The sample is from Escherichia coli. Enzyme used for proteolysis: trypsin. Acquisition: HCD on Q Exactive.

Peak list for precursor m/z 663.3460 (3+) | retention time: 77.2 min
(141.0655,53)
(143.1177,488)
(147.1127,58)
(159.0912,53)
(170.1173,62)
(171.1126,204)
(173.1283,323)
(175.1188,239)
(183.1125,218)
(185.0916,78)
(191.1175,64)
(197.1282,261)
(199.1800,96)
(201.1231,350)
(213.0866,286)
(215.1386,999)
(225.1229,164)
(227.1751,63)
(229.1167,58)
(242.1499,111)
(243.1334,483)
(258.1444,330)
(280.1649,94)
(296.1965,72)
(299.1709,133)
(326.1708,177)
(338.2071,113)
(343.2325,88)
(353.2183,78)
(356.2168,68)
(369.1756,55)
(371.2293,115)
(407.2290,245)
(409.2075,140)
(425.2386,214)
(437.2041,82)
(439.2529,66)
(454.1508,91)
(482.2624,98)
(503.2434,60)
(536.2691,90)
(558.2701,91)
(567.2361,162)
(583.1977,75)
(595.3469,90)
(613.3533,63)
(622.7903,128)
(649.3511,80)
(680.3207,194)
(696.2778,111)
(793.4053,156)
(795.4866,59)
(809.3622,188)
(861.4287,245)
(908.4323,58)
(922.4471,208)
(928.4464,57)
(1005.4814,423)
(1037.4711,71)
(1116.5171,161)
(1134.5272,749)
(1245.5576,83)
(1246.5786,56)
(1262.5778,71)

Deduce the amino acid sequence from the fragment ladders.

Precursor: m/z 663.3460; charge: 3+; neutral mass: 1987.016 Da.

With water plus a proton (19.018) as the starting point, the y ladder from the C-terminus reads:
y1 175.1188: +156.1010 = R
y2 583.1977: +408.0789 = C(+305.07)
y3 696.2778: +113.0801 = L/I
y4 809.3622: +113.0844 = L/I
y5 922.4471: +113.0849 = L/I
y6 1037.4711: +115.0240 = D
y7 1134.5272: +97.0561 = P
y8 1262.5778: +128.0506 = Q
MH+ exceeds the last y ion by 725.45, corresponding to a gap that this step does not resolve

With a proton (1.007) as the starting point, the b ladder from the N-terminus reads:
b2 243.1334: +242.1261 = perhaps E + L/I, or K + N (order unknown)
b3 356.2168: +113.0834 = L/I
b? 613.3533: +257.1365 = perhaps E + K, or R + T (order unknown)

Between the cleavages of b 613.3533 and y 1262.5778, by the precursor mass: 113.10 = L/I

Combined: [gap 242.1261]L[gap 257.1365]LQPDLLLC[Glutathione]R. These steps give only the mass of each gap. Each L may be isoleucine.

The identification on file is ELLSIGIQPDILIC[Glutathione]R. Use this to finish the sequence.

242.1261 = EL (calculated 242.127)
257.1365 = SIG (calculated 257.138)
Peptide mass: 1987.012 Da (calculated).

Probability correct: 0.90
Ions assigned: 175.1188: y1, 583.1977: y2, 696.2778: y3, 809.3622: y4, 922.4471: y5, 1037.4711: y6, 1134.5272: y7, 1262.5778: y8, 243.1334: b2, 356.2168: b3, 613.3533: b6, 1116.5171: y7-H2O, 1245.5576: y8-NH3, 622.7903: y8-H2O++, 225.1229: b2-H2O, 338.2071: b3-H2O, 425.2386: b4-H2O, 595.3469: b6-H2O, 215.1386: a2, 258.1444: SIG internal, 299.1709: GIQ internal, 326.1708: PDI internal, 371.2293: LSIG internal, 439.2529: PDIL internal